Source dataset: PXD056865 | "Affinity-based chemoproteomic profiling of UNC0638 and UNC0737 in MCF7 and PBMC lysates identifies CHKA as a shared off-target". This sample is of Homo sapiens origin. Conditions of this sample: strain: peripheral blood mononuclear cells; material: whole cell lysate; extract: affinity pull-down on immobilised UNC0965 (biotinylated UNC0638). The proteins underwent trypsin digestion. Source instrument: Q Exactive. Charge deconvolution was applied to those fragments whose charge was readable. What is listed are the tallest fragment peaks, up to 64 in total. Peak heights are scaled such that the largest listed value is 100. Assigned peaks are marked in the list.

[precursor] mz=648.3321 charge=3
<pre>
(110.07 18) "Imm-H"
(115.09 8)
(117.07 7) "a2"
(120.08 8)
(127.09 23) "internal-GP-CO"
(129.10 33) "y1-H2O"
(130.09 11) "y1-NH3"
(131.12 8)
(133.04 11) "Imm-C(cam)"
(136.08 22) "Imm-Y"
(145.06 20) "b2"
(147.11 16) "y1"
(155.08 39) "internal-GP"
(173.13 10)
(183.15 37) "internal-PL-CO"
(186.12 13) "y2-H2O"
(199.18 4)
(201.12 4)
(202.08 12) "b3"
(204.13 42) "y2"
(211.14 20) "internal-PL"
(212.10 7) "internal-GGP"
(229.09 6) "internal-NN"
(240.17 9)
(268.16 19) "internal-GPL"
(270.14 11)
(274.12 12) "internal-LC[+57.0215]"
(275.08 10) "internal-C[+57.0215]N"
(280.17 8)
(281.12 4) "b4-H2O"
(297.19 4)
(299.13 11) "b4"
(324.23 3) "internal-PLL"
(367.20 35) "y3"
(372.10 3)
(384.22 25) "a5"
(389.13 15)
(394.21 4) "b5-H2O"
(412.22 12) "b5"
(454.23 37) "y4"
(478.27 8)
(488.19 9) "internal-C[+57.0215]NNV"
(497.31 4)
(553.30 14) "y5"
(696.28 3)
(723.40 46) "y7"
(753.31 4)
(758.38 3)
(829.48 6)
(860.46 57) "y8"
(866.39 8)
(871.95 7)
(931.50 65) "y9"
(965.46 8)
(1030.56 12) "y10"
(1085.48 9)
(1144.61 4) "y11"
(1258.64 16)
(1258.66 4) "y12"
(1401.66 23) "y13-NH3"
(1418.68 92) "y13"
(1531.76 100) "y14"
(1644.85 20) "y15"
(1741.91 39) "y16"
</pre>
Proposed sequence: SGGPLLC[+57.0215]NNVAHGIVSYGK, probability 99%
Theoretical neutral mass: 1941.9731 Da
Precursor error: +0.7 ppm
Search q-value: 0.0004
Protein: Cathepsin G (CTSG, P08311)
Location: 201-219
Organism: Homo sapiens
Neutral mass: 1941.974 Da
Residues the ladder does not order: S1-G2, G13-I14